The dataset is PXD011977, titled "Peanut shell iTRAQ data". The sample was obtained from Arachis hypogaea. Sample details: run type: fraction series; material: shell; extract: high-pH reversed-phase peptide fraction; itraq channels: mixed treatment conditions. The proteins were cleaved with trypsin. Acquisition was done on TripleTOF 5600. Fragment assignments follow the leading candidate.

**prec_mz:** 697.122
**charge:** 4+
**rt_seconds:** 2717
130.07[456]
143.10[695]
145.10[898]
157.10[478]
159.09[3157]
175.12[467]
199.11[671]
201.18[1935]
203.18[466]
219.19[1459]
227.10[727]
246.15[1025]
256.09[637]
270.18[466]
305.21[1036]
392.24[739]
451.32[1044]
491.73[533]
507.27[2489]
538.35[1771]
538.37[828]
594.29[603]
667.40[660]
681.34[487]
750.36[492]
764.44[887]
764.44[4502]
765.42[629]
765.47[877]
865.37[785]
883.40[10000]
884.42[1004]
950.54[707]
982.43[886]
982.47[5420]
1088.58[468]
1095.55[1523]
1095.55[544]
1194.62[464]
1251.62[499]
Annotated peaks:
883.40,b6
982.47,b7
764.44,y4
159.09,immonium W
507.27,b2
538.35,y2
1095.55,b8
451.32,y1
305.21,intact tag
392.24,b1
950.54,y5
667.40,y3
594.29,b3
1251.62,b10
750.36,b5-H2O
681.34,b4
157.10,int. VG
1088.58,y7-H2O
270.18,int. IVG
1194.62,b9
Peptide matches: {"[+304.2054]-SDSSSDVIVGVLDTGVWPESK[+304.2054]": "99%"}
PTMs: an iTRAQ 8-plex tag on the N-terminus and an iTRAQ 8-plex tag on K21
Theoretical neutral mass: 2784.4643 Da
Bonds covered: 14 of 20
Observed mass: 2784.459 Da